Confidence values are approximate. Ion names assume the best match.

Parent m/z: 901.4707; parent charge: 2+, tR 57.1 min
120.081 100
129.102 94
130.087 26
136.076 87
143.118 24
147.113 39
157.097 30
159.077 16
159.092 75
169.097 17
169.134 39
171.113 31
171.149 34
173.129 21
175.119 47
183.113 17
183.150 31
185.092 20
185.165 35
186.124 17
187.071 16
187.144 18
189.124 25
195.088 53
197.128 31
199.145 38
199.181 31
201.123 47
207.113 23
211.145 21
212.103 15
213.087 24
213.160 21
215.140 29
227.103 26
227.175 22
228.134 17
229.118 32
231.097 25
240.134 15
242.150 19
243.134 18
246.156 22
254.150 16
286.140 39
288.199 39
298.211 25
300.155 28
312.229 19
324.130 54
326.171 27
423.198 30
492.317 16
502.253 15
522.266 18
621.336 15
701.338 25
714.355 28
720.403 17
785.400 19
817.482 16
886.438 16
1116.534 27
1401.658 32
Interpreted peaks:
* 189.124 = y2
* 714.355 = b6
* 785.400 = b7
* 886.438 = b8
* 1116.534 = b10
* 1401.658 = b13
* 701.338 = b13++
* 171.113 = y2-H2O
* 159.092 = immonium W
Candidate: WKGENVATTEVADIVGL (85%); else anything else (15%)
Formula: C80H128N20O27
Monoisotopic mass: 1800.9258 Da
Intensity explained: 15%
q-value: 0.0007
Taxon: Mus musculus
Measured neutral mass: 1800.927 Da
Cleavage: one end was not made by the enzyme
Residues the ladder does not order: W1-V6, T9-E10, V11-D13, I14-V15, G16-L17

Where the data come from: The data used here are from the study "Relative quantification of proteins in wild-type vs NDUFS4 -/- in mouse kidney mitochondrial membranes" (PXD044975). The sample analysed here came from Mus musculus. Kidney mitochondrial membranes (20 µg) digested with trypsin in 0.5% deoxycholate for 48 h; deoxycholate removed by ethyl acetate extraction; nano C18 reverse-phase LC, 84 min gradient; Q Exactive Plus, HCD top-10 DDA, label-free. Recorded for this sample: material: kidney mitochondrial membranes; genotype: wild type; health: healthy; time: age 4-5 weeks. The peptides result from digestion with trypsin. Fragment ions were generated by HCD.